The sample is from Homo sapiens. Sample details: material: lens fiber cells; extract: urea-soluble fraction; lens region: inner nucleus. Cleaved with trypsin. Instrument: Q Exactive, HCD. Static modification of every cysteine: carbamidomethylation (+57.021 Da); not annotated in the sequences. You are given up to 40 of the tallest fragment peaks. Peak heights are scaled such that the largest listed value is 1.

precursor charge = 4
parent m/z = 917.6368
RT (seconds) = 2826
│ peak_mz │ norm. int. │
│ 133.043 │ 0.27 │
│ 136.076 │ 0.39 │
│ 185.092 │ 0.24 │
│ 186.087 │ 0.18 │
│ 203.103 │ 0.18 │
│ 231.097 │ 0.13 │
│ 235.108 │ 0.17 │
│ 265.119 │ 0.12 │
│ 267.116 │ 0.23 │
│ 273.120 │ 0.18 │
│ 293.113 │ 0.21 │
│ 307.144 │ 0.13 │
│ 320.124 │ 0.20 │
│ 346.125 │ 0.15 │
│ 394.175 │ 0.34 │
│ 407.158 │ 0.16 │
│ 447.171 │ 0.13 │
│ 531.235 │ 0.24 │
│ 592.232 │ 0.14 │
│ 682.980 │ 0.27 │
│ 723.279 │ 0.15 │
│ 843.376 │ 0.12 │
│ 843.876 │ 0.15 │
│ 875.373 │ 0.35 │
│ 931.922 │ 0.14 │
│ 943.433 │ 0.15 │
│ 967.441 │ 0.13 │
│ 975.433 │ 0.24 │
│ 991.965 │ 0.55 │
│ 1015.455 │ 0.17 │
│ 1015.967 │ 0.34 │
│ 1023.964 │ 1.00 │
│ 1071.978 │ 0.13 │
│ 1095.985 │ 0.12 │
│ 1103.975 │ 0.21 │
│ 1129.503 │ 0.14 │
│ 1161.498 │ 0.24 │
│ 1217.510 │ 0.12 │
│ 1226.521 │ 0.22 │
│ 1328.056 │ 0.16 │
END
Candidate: GDFSGQMYETTEDCPSIMEQ(deam)FHM(ox)REIHSCK (50%) / GDFSGQMYETTEDCPSIM(ox)EQ(deam)FHMREIHSCK (25%) / GDFSGQMYETTEDCPSIMEQ(deam)FH(ox)MREIHSCK (5%)
Measured neutral mass: 3666.518 Da
Fragment annotation, taking the likeliest candidate:
307.144  y2
394.175  y3
531.235  y4
875.373  y13(2+)
931.922  y14(2+)
975.433  y15(2+)
1023.964  y16(2+)
682.980  y16(3+)
1103.975  y17(2+)
1161.498  y18(2+)
320.124  b3
407.158  b4
592.232  b6
723.279  b7
843.376  y13-CH4SO(2+)
943.433  y15-CH4SO(2+)
991.965  y16-CH4SO(2+)
1015.455  y16-NH3(2+)
1071.978  y17-CH4SO(2+)
1217.510  y19-NH3(2+)
185.092  internal PS
186.087  internal GQ
203.103  internal TT
231.097  internal ET
235.108  internal FS
265.119  internal YE-CO
273.120  internal SGQ
293.113  internal YE
346.125  internal TED
447.171  internal TTED
133.043  imm(C(cam))
136.076  imm(Y)
843.876  y13-CH4SO(2+) 13C